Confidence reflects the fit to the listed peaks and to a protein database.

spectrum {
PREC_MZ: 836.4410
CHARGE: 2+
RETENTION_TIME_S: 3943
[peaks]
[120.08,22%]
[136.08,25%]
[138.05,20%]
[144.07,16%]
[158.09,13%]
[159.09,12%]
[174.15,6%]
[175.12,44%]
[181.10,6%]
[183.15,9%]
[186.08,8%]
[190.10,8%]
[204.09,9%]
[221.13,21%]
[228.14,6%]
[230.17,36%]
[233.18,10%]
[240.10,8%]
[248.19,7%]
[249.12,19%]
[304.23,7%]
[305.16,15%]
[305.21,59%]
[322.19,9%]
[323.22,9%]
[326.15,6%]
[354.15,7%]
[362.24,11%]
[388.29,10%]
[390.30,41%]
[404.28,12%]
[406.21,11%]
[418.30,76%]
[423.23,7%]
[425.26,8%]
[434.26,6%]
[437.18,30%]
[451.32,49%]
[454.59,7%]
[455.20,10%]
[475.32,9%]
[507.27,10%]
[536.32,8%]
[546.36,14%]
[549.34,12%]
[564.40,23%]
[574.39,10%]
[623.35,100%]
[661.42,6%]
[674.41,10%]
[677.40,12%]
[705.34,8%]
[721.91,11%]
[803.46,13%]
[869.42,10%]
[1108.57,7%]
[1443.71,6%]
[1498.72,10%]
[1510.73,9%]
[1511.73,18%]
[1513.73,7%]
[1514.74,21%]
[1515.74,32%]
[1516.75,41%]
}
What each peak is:
mz,ion
175.12,y1
322.19,y2
423.23,y3
536.32,y4
623.35,y5
869.42,y7
418.30,b1
546.36,b2
674.41,b3
803.46,b4
158.09,y1-NH3
305.16,y2-NH3
406.21,y3-NH3
390.30,a1
120.08,imm. F
305.21,tag ion
Peptide call: [TMTpro]-LQQEMDSLTFR, 99%
Chemical formula: C66[13C]7H119N17[15N]2O23S
Matched intensity: 41%
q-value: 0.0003
Stretches of unproven order: M5-D6

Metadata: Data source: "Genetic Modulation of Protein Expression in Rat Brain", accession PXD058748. Sampled organism(s): Rattus norvegicus. Sample details: material: whole brain. Protein digestion was performed with trypsin. Run on Orbitrap Fusion, fragmented with HCD.